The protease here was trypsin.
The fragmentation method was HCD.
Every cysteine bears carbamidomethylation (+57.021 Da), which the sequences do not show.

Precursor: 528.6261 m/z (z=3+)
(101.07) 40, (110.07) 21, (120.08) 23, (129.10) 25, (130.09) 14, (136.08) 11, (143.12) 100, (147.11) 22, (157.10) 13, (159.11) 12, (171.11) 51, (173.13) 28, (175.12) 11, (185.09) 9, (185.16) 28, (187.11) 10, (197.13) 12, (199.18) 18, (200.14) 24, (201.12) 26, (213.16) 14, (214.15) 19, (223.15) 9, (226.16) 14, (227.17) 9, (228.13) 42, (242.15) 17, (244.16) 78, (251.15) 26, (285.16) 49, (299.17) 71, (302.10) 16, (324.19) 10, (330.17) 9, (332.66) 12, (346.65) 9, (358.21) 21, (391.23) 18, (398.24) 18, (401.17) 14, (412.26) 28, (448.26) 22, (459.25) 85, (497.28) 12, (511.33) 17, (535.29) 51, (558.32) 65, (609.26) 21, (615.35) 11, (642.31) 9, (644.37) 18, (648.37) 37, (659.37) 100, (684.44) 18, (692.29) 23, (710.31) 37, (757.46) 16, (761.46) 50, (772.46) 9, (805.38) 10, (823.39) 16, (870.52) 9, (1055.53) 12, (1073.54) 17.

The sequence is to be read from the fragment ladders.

The neutral mass of the precursor (m/z 528.6261, 3+) is 1582.856 Da.

Beginning at water plus a proton (19.018), read the y ions from the C-terminus:
y1 147.11: +128.09 = K
y2 244.16: +97.05 = P
y3 358.21: +114.05 = N
y4 459.25: +101.04 = T
y5 558.32: +99.07 = V
y6 659.37: +101.05 = T
y7 772.46: +113.09 = L/I
y(n) 1073.54: +301.08 = a gap, not read here
Beyond the last y ion, up to the whole peptide (MH+): 510.32 = a gap, not read here

b series from the N-terminal end, starting value H+ (1.007):
b2 171.11: +170.10 = possibly A + V, or G + L/I
b3 299.17: +128.06 = Q
b4 412.26: +113.09 = L/I

b 412.26 plus y 1073.54 differs from the neutral mass plus two protons by 99.07 = V

So far the sequence reads [170.10]QLV[301.08]LTVTNPK, with masses in place of the unread parts. L = Leu or Ile.

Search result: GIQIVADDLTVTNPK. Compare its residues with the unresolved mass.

The gap of 170.10 is GI, calculated 170.106.
The gap of 301.08 is ADD, calculated 301.091.
Calculated mass 1582.857 Da; observed 1582.856 Da.

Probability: 0.99
Fragment assignments: 147.11 [y1 +K], 244.16 [y2 +P], 358.21 [y3 +N], 459.25 [y4 +T], 558.32 [y5 +V], 659.37 [y6 +T], 772.46 [y7 +L], 1073.54 [y10 +ADD], 171.11 [b2 +GI], 299.17 [b3 +Q], 412.26 [b4 +I], 129.10 [y1-H2O], 130.09 [y1-NH3], 226.16 [y2-H2O], 1055.53 [y10-H2O], 143.12 [a2], 173.13 [TV-CO internal], 185.16 [IV-CO internal], 201.12 [TV internal], 213.16 [IV internal], 214.15 [IQ-CO internal], 242.15 [IQ internal], 302.10 [ADD internal], 330.17 [DLT internal], 401.17 [VADD internal], 101.07 [immonium Q]